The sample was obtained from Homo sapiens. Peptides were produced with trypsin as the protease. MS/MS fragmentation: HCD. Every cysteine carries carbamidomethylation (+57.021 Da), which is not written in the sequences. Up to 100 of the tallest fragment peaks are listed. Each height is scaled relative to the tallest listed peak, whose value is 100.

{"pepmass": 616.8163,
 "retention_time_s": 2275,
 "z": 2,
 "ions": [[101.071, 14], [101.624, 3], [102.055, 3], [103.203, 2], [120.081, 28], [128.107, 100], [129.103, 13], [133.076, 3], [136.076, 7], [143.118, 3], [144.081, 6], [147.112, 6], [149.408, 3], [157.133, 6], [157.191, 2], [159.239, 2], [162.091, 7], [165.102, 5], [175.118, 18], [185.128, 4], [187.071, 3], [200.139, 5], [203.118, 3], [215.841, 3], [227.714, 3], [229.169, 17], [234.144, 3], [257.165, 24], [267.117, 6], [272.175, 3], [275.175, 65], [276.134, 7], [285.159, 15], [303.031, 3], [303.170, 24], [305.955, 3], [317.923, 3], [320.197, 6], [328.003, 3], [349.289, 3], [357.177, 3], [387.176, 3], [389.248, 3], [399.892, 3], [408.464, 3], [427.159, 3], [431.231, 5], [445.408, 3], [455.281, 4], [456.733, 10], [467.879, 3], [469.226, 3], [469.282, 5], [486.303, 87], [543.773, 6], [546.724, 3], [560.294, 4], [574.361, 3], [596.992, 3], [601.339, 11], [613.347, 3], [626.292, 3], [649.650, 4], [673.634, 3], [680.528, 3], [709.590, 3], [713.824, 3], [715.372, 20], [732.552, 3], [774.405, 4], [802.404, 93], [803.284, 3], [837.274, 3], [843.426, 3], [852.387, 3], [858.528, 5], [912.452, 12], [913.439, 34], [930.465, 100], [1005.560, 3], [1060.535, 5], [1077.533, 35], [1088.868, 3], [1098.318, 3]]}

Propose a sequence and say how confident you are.
[Acetyl]-LFQSNDPTLR
Posterior probability: 99%

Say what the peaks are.
immonium Q = 101.071, immonium F = 120.081, a1 = 128.107, y1 = 175.118, a2 = 275.175, internal FQ = 276.134, b2-18 = 285.159, b2 = 303.170, y3 = 389.248, b3 = 431.231, y8-18^2 = 456.733, y4-17 = 469.282, y4 = 486.303, y6 = 715.372, y7 = 802.404, y8-18 = 912.452, y8-17 = 913.439, y8 = 930.465, y9 = 1077.533

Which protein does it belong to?
Coatomer subunit gamma-1 (COPG1, Q9Y678), residues 76 to 85.